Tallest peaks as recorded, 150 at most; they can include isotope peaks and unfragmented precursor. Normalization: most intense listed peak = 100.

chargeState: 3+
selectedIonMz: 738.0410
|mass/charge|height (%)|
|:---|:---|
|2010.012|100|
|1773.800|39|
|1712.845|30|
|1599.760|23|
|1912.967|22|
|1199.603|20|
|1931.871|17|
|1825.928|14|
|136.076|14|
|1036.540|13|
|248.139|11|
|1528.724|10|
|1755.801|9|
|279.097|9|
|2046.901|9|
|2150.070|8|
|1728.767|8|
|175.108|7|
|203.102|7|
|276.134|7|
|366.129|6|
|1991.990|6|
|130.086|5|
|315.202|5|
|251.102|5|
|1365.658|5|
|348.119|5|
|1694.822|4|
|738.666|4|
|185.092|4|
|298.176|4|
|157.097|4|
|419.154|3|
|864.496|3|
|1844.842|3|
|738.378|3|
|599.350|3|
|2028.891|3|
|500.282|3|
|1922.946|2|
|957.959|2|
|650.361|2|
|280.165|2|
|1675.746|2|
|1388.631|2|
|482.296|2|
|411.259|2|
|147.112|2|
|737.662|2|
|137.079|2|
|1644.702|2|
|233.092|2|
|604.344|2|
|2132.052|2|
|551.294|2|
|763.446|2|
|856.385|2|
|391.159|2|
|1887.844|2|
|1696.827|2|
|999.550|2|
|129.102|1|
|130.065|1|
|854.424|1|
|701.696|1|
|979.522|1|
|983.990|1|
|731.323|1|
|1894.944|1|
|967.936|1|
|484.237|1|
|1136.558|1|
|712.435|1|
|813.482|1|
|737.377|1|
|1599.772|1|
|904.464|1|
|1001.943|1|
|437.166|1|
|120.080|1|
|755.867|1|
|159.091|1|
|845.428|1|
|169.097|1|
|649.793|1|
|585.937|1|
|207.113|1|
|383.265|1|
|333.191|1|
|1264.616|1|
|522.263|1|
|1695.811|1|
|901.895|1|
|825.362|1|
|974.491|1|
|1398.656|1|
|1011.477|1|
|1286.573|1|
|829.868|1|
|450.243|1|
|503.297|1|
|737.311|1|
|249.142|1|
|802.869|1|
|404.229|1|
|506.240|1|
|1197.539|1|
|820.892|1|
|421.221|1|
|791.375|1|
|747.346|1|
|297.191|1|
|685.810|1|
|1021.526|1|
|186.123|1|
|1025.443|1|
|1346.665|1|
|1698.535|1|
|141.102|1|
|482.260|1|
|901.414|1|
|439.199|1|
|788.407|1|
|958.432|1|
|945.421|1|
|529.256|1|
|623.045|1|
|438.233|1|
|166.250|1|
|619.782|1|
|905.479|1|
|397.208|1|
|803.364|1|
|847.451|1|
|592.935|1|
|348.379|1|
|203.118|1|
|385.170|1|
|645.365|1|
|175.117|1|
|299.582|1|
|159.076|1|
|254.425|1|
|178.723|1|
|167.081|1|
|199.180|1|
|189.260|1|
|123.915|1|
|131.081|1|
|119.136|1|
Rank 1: TTPSIIAYTQDGETLVGQPAK with a sodium ion in place of a proton (+21.982 Da) (unlocalised) (high, 90%)
Observed mass: 2211.101 Da
Marked peaks:
- y1, 147.112
- y3, 315.202
- y5, 500.282
- y6, 599.350
- y7, 712.435
- y8, 813.482
- y10, 999.550
- y11, 1136.558
- y12, 1264.616
- y13, 1365.658
- y14, 1528.724
- y15, 1599.760
- y17, 1825.928
- y18, 1912.967
- y19, 2010.012
- b2, 203.102
- b8, 847.451
- b16, 1712.845
- y1-H2O, 129.102
- y1-NH3, 130.086
- y3-H2O, 297.191
- y3-NH3, 298.176
- y14-H2O²⁺, 755.867
- y15-H2O²⁺, 791.375
- y17-H2O²⁺, 904.464
- y18-H2O, 1894.944
- y19-H2O, 1991.990
- b2-H2O, 185.092
- b5-H2O, 482.260
- b16-H2O, 1694.822
- a2, 175.108
- int PA-CO, 141.102
- int VG, 157.097
- int PA, 169.097
- int PSII, 411.259
- int PSIIA, 482.296
- Y immonium, 136.076
- Y immonium iso1, 137.079
- b16-H2O iso1, 1695.811

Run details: The enzyme used for digestion was trypsin. The instrument was Orbitrap Fusion Lumos. Where isotope peaks gave a fragment's charge, it was converted to its singly charged m/z.